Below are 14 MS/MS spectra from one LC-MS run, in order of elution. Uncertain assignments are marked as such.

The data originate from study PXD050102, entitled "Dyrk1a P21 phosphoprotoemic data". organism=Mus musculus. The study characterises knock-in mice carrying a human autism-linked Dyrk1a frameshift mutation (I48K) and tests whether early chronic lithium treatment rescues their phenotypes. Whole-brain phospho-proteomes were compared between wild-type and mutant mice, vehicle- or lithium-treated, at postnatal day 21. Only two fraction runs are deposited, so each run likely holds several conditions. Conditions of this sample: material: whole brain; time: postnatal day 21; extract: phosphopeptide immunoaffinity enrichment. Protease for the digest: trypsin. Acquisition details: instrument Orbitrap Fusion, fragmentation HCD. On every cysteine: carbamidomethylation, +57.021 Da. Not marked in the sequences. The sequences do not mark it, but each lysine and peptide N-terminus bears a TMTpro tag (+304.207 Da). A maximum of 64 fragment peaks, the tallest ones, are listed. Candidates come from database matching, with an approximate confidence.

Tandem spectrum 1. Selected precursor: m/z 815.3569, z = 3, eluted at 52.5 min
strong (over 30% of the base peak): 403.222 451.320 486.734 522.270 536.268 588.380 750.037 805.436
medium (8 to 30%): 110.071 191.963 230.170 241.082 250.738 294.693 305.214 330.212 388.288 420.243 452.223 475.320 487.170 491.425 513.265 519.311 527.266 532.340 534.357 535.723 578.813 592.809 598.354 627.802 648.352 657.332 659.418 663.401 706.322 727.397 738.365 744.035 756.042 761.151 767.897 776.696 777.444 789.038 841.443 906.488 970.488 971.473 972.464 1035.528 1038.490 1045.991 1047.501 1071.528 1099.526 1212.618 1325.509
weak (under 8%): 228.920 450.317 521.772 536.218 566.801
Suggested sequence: GLGS(+79.97)S(+79.97)TDDDSEQEAHK - 0.50; alternatively GLGS(+79.97)ST(+79.97)DDDSEQEAHK - 0.20; alternatively GLGSS(+79.97)T(+79.97)DDDSEQEAHK - 0.15
Protein match: Rho GTPase-activating protein 23 (Arhgap23, Q69ZH9) | Taxon: Mus musculus
Fragment annotation (top candidate): 451.320 (y1); 588.380 (y2); 294.693 (y2++); 659.418 (y3); 330.212 (y3++); 566.801 (y7++); 475.320 (b2); 532.340 (b3); 110.071 (imm(H)); 305.214 (intact tag)

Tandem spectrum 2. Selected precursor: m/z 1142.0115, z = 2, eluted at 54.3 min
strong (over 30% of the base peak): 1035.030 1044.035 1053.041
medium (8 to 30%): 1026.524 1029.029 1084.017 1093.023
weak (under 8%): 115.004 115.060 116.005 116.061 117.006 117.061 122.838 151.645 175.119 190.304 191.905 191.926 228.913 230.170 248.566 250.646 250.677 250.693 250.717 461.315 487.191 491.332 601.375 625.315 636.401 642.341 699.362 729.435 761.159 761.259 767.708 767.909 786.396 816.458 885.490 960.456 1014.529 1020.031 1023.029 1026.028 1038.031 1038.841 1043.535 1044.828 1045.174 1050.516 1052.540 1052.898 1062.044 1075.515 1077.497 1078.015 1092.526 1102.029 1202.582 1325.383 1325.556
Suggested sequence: RAS(+79.97)QSS(+79.97)LESSSGPPCIR - 0.75; alternatively RAS(+79.97)QS(+79.97)SLESSSGPPCIR - 0.10; alternatively RASQS(+79.97)S(+79.97)LESSSGPPCIR - 0.10
Protein match: Regulating synaptic membrane exocytosis protein 1 (Rims1, Q99NE5) | Taxon: Mus musculus
Fragment annotation (top candidate): 175.119 (y1); 642.341 (y5); 786.396 (y7); 960.456 (y9); 1202.582 (y11); 461.315 (b1); 625.315 (y5-NH3); 601.375 (b3-H3PO4); 729.435 (b4-H3PO4); 816.458 (b5-H3PO4); 1093.023 (prec-H3PO4++)

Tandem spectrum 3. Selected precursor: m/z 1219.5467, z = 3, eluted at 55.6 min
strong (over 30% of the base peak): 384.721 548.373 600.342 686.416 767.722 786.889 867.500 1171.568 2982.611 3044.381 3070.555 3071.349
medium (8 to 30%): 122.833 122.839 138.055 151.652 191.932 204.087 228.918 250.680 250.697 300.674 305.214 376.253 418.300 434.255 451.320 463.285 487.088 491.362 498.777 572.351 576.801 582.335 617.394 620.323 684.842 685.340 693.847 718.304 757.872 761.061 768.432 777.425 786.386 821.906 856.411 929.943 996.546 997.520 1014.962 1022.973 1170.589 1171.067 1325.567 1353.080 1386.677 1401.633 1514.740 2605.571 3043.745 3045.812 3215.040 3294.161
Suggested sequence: ASHPAVESSSEQGASEADIDSDSGYCS(+79.97)PK - 0.98
Chemical formula: C135[13C]14H233N36[15N]4O62PS | Calculated monoisotopic mass: 3655.6118 Da | Share of listed intensity explained: 48% | Backbone bonds with an ion: 14 of 28 | Protein match: Selenocysteine insertion sequence-binding protein 2-like (Secisbp2l, Q6A098) | Taxon: Mus musculus
Fragment annotation: 451.320 (y1); 548.373 (y2); 376.253 (b1); 463.285 (b2); 600.342 (b3); 300.674 (b3++); 768.432 (b5); 384.721 (b5++); 867.500 (b6); 434.255 (b6++); 996.546 (b7); 498.777 (b7++); 1386.677 (b11); 693.847 (b11++); 1514.740 (b12); 757.872 (b12++); 786.386 (b13++); 821.906 (b14++); 929.943 (b16++); 1022.973 (b18++); 617.394 (y3-H3PO4); 777.425 (y4-H3PO4); 997.520 (y6-H3PO4); 1401.633 (y10-H3PO4); 582.335 (b3-H2O); 576.801 (b9-H2O++); 620.323 (b10-H2O++); 684.842 (b11-H2O++); 856.411 (b15-H2O++); 572.351 (a3); 305.214 (intact tag); 685.340 (b11-H2O++ isotope); 786.889 (b13++ isotope)

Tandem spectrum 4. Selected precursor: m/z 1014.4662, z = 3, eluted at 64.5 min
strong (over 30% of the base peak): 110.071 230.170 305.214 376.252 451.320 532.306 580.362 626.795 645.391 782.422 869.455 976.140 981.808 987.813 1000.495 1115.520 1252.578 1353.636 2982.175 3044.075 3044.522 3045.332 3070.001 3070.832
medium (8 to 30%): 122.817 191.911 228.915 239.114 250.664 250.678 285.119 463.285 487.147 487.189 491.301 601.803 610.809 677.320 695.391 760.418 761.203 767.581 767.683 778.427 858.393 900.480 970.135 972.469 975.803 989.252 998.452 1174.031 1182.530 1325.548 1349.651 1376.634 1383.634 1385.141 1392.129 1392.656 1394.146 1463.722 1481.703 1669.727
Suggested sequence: ASS(+79.97)IDSASNTELQTHDMSSDEK - 0.95
Chemical formula: C108[13C]14H200N29[15N]4O52PS | Calculated monoisotopic mass: 3040.3830 Da | Share of listed intensity explained: 50% | Backbone bonds with an ion: 12 of 21 | Protein match: Lipopolysaccharide-responsive and beige-like anchor protein (Lrba, Q9ESE1) | Taxon: Mus musculus
Fragment annotation: 451.320 (y1); 580.362 (y2); 695.391 (y3); 782.422 (y4); 869.455 (y5); 1000.495 (y6); 1115.520 (y7); 1252.578 (y8); 626.795 (y8++); 1353.636 (y9); 677.320 (y9++); 376.252 (b1); 463.285 (b2); 858.393 (b5); 532.306 (b3-H3PO4); 645.391 (b4-H3PO4); 760.418 (b5-H3PO4); 998.452 (b7-H2O); 1349.651 (b11-H3PO4); 972.469 (b16-H3PO4++); 1182.530 (b20-H3PO4++); 981.808 (prec-H3PO4+++); 239.114 (int(TH)); 110.071 (imm(H)); 305.214 (intact tag)

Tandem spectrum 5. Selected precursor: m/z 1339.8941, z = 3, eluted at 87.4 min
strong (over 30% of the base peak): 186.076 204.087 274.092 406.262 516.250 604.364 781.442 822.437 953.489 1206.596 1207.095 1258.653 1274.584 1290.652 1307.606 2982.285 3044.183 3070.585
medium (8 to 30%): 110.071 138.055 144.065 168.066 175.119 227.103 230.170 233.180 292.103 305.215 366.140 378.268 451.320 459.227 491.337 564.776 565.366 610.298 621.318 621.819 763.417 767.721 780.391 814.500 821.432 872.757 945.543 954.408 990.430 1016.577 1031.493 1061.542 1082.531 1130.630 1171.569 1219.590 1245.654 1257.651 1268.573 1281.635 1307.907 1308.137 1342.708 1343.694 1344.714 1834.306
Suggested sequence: TPTPLMANDS(+79.97)TETS(+79.97)EAGEEEEDHEGDSENK - 0.25; alternatively TPTPLMANDST(+79.97)ETS(+79.97)EAGEEEEDHEGDSENK - 0.15; alternatively TPTPLMANDS(+79.97)T(+79.97)ETSEAGEEEEDHEGDSENK - 0.15; alternatively TPTPLMANDS(+79.97)TET(+79.97)SEAGEEEEDHEGDSENK - 0.15
Fragment annotation (top candidate): 451.320 (y1); 565.366 (y2); 781.442 (y4); 953.489 (y6); 1082.531 (y7); 1219.590 (y8); 610.298 (y8++); 954.408 (y14++); 406.262 (b1); 604.364 (b3); 814.500 (b5); 945.543 (b6); 1016.577 (b7); 1130.630 (b8); 1245.654 (b9); 378.268 (a1); 110.071 (imm(H)); 305.215 (intact tag)

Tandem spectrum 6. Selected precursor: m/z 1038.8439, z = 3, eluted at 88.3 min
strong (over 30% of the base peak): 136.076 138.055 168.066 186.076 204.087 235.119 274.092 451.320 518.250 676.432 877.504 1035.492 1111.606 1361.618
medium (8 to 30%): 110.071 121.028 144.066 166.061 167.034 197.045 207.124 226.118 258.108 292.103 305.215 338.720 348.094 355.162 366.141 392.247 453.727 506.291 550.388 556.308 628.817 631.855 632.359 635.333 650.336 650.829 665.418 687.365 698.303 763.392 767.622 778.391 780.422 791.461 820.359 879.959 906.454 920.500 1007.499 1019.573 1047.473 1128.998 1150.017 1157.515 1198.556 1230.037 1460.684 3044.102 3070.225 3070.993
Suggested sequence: TQDQQEY(+79.97)YVTTPGAEVEDPQK - 0.70; alternatively TQDQQEYY(+79.97)VTTPGAEVEDPQK - 0.15
Protein match: Ankyrin-2 (Ank2, Q8C8R3) | Taxon: Mus musculus
Fragment annotation (top candidate): 451.320 (y1); 676.432 (y3); 338.720 (y3++); 791.461 (y4); 920.500 (y5); 1019.573 (y6); 687.365 (y10++); 136.076 (imm(Y)); 305.215 (intact tag)

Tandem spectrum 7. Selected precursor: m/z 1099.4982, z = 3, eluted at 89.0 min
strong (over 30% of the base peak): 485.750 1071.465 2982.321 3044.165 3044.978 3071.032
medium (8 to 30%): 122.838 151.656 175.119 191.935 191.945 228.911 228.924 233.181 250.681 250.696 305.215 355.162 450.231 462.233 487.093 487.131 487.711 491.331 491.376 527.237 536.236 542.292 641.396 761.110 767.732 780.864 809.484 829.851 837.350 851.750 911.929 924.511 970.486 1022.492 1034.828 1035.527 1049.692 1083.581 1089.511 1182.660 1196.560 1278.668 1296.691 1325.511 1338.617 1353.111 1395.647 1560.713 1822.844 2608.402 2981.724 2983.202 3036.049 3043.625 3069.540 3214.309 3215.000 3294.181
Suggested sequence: GPS(+79.97)LS(+79.97)VDPEGAPSTAAGPGLPHGEGSTACR - 0.90
Chemical formula: C125[13C]7H213N37[15N]2O53P2S | Calculated monoisotopic mass: 3295.4542 Da | Share of listed intensity explained: 18% | Backbone bonds with an ion: 7 of 29 | Protein match: Voltage-dependent N-type calcium channel subunit alpha-1B (Cacna1b, O55017) | Taxon: Mus musculus
Fragment annotation: 175.119 (y1); 837.350 (y8); 487.711 (y9++); 1071.465 (y10); 536.236 (y10++); 1338.617 (y13); 1395.647 (y14); 1822.844 (y19); 911.929 (y19++); 527.237 (y10-H2O++); 641.396 (b4-H3PO4); 1022.492 (b7-H3PO4); 1560.713 (b13-H3PO4); 305.215 (intact tag)

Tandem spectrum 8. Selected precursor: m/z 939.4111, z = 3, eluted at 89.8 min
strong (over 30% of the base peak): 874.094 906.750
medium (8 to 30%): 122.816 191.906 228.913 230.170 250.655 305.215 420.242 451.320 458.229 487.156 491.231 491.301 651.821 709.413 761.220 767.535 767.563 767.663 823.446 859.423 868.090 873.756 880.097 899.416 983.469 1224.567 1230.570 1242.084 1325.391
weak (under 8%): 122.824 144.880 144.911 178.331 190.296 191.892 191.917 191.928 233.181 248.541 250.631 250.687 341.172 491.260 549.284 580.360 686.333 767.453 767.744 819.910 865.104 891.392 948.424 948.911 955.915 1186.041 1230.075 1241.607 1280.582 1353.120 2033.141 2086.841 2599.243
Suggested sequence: DETFGEYRS(+79.97)LES(+79.97)DNEEK - 0.98
Chemical formula: C101[13C]14H178N24[15N]4O49P2 | Calculated monoisotopic mass: 2815.2124 Da | Share of listed intensity explained: 20% | Backbone bonds with an ion: 8 of 16 | Protein match: Neural cell adhesion molecule L1 (L1cam, P11627) | Taxon: Mus musculus
Fragment annotation: 451.320 (y1); 580.360 (y2); 709.413 (y3); 823.446 (y4); 420.242 (b1); 549.284 (b2); 983.469 (b6); 651.821 (b8++); 686.333 (b9-H3PO4++); 948.424 (b13-H3PO4++); 906.750 (prec-H3PO4+++); 305.215 (intact tag)

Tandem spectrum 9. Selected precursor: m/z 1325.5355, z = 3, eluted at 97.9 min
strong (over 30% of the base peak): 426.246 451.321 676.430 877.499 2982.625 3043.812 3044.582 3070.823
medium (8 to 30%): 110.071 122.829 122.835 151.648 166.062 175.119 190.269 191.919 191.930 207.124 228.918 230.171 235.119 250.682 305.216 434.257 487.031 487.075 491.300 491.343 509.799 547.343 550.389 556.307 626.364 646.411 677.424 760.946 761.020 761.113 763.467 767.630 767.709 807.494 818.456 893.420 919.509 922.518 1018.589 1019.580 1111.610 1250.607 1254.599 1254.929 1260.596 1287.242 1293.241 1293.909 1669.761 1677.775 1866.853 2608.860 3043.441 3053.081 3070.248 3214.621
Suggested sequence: GSEEGEPDAS(+79.97)GGDDGGDCSDHDFEM(+15.99)VDLNEK - 0.45; alternatively GSEEGEPDASGGDDGGDCS(+79.97)DHDFEM(+15.99)VDLNEK - 0.15
Fragment annotation (top candidate): 451.321 (y1); 807.494 (y4); 922.518 (y5); 893.420 (b6); 3053.081 (b26); 110.071 (imm(H)); 305.216 (intact tag)

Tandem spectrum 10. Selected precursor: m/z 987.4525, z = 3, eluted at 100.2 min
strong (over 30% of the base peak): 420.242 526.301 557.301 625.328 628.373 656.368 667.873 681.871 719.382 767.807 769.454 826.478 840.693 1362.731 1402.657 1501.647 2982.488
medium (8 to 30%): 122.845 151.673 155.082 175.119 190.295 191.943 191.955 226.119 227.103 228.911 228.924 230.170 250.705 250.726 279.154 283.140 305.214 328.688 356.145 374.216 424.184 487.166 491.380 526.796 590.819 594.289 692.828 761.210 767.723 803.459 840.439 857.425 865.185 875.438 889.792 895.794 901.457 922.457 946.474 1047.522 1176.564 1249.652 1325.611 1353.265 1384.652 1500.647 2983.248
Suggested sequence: DHVLGPQES(+79.97)LPEETASS(+79.97)PFTQAR - 0.85; alternatively DHVLGPQES(+79.97)LPEETAS(+79.97)SPFTQAR - 0.15
Chemical formula: C115[13C]7H193N31[15N]2O48P2 | Calculated monoisotopic mass: 2959.3327 Da | Share of listed intensity explained: 55% | Backbone bonds with an ion: 11 of 22 | Protein match: Protein unc-13 homolog B (Unc13b, Q9Z1N9) | Taxon: Mus musculus
Fragment annotation (top candidate): 175.119 (y1); 374.216 (y3); 719.382 (y6); 1500.647 (y13); 420.242 (b1); 557.301 (b2); 279.154 (b2++); 656.368 (b3); 328.688 (b3++); 769.454 (b4); 826.478 (b5); 526.301 (b7++); 590.819 (b8++); 875.438 (y8-H3PO4); 946.474 (y9-H3PO4); 1047.522 (y10-H3PO4); 1176.564 (y11-H3PO4); 1402.657 (y13-H3PO4); 1249.652 (b9-H3PO4); 625.328 (b9-H3PO4++); 1362.731 (b10-H3PO4); 681.871 (b10-H3PO4++); 628.373 (a3); 155.082 (int(GP)); 226.119 (int(PQ)); 227.103 (int(PE)); 283.140 (int(GPQ)); 356.145 (int(PEE)); 305.214 (intact tag)

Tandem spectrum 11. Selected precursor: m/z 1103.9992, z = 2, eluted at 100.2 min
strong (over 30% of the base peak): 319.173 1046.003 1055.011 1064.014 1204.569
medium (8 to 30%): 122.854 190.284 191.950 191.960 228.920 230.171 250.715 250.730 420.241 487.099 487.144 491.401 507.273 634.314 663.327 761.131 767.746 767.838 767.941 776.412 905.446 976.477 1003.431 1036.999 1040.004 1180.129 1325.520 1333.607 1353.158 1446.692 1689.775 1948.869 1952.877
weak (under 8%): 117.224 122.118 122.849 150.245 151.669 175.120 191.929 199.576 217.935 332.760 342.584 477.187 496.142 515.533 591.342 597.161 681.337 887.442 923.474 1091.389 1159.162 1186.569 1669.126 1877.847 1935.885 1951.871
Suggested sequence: DSSS(+79.97)LEPMAAAELSDSGR - 0.50; alternatively DSS(+79.97)SLEPMAAAELSDSGR - 0.45
Protein match: (E3-independent) E2 ubiquitin-conjugating enzyme UBE2O (Ube2o, Q6ZPJ3) | Taxon: Mus musculus
Fragment annotation (top candidate): 175.120 (y1); 319.173 (y3); 634.314 (y6); 905.446 (y9); 976.477 (y10); 1204.569 (y12); 1333.607 (y13); 1446.692 (y14); 420.241 (b1); 507.273 (b2); 1003.431 (b6); 1186.569 (y12-H2O); 1689.775 (y17-H3PO4); 663.327 (b4-H3PO4); 776.412 (b5-H3PO4); 1877.847 (b16-H3PO4); 1055.011 (prec-H3PO4++)

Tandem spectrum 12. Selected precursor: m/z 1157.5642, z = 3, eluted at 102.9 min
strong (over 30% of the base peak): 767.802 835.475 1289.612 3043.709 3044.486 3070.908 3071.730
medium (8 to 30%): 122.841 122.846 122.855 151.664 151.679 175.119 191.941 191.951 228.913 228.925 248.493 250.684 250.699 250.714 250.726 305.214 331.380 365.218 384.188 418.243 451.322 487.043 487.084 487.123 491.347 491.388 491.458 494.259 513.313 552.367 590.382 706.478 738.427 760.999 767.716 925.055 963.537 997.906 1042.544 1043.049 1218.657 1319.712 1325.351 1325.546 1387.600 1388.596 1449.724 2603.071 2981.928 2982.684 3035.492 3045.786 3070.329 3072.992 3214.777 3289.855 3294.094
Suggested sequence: SVVES(+79.97)DQEEPPGLEAAETPSAQPPQPLQR - 0.90
Chemical formula: C139[13C]7H234N37[15N]2O56P | Calculated monoisotopic mass: 3469.6575 Da | Share of listed intensity explained: 29% | Backbone bonds with an ion: 9 of 28 | Protein match: Serine/threonine-protein kinase WNK2 (Wnk2, Q3UH66) | Taxon: Mus musculus
Fragment annotation: 175.119 (y1); 513.313 (y4); 738.427 (y6); 835.475 (y7); 418.243 (y7++); 963.537 (y8); 1218.657 (y11); 1319.712 (y12); 1042.544 (y20++); 590.382 (b3); 1387.600 (b9); 1289.612 (b9-H3PO4); 365.218 (int(PPGL)); 384.188 (int(PSAQ)); 494.259 (int(PPGLE)); 305.214 (intact tag); 1043.049 (y20++ isotope); 1388.596 (b9 isotope)

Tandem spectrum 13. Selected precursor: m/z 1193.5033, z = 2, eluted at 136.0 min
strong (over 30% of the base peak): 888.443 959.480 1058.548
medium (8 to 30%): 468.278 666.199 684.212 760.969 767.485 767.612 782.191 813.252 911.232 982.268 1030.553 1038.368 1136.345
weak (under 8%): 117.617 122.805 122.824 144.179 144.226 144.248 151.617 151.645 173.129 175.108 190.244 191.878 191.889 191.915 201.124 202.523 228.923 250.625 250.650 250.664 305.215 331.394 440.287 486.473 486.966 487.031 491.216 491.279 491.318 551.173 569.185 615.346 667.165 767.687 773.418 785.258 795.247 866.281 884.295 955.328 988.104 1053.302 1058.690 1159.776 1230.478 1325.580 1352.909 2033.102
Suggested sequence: YFGTDAVPDGS(+79.97)DDDEAATVG - 0.70; alternatively YFGTDAVPDGSDDDEAAT(+79.97)VG - 0.15
Protein match: Uridine-cytidine kinase-like 1 (Uckl1, Q91YL3) | Taxon: Mus musculus
Fragment annotation (top candidate): 175.108 (y2); 468.278 (b1); 615.346 (b2); 773.418 (b4); 888.443 (b5); 959.480 (b6); 1058.548 (b7); 1230.478 (y13-H3PO4); 440.287 (a1); 1030.553 (a7); 173.129 (int(TV-CO)); 201.124 (int(TV)); 667.165 (int(PDGS(+79.97)DD)); 305.215 (intact tag)

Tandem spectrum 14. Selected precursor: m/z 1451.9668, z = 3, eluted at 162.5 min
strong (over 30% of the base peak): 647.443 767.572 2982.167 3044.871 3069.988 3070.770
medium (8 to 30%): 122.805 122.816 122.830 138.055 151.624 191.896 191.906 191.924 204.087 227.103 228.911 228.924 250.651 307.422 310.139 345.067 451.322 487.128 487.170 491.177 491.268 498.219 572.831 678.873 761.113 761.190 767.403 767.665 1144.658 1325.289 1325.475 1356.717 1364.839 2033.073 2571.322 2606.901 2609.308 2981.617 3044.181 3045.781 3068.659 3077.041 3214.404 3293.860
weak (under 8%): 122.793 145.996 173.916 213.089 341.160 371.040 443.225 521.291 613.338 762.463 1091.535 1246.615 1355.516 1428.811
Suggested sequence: TDPACLET(+79.97)GQDS(+79.97)EDDSGEPEDWVPDPVDADPVK - 0.25; alternatively TDPACLET(+79.97)GQDSEDDS(+79.97)GEPEDWVPDPVDADPVK - 0.20; alternatively TDPACLETGQDS(+79.97)EDDS(+79.97)GEPEDWVPDPVDADPVK - 0.10
Fragment annotation (top candidate): 451.322 (y1); 647.443 (y3); 762.463 (y4); 1144.658 (y8); 572.831 (y8++); 678.873 (y10++); 521.291 (b2); 1091.535 (b7)